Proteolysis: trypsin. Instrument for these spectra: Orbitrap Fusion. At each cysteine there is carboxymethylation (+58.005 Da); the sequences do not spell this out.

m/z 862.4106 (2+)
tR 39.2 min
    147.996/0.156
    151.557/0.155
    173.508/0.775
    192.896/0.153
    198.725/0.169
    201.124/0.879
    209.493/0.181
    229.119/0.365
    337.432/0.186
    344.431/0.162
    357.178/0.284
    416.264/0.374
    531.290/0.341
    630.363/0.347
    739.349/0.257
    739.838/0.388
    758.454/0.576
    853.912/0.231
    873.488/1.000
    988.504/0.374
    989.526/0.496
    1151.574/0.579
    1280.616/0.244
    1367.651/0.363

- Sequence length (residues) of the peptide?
  14 residues.

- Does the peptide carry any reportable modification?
  Modified: yes (deamidation on N8).

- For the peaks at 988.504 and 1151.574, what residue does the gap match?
  A gap of 163.070 fits tyrosine (Y), residue mass 163.063.

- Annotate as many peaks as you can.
  m/z 416.264: y3 +QLR
m/z 531.290: y4 +D
m/z 630.363: y5 +V
m/z 758.454: y6 +K
m/z 873.488: y7 +N[Deamidated]
m/z 988.504: y8 +D
m/z 1151.574: y9 +Y
m/z 1280.616: y10 +E
m/z 1367.651: y11 +S
m/z 229.119: b2 +DI
m/z 357.178: b3 +Q
m/z 739.349: y12-H2O(2+)
m/z 739.838: y12-NH3(2+)
m/z 201.124: a2

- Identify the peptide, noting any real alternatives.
  * DIQSEYDN[Deamidated]KVDQLR | 0.99

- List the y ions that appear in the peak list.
  y3, y4, y5, y6, y7, y8, y9, y10 and y11.